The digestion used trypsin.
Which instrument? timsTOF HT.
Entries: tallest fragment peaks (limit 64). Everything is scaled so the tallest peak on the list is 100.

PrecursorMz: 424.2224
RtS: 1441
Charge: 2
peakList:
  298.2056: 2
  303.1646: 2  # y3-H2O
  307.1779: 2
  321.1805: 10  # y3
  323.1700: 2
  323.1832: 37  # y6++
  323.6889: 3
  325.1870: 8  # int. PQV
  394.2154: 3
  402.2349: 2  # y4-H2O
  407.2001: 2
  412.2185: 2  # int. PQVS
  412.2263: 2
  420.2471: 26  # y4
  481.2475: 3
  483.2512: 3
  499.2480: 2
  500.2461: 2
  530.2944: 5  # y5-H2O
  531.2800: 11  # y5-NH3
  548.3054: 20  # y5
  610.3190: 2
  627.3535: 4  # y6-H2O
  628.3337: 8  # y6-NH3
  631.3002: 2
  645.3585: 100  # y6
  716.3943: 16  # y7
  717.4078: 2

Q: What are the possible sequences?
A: MAPQVSSK
Match confidence: 99%

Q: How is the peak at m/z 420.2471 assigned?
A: m/z 420.2471 is due to y4, that is, the last 4 residues (VSSK), charge 1+.

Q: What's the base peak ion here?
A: The ion at m/z 645.3585 is y6, corresponding to the last 6 residues (PQVSSK), charge 1+.

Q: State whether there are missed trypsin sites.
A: No missed sites.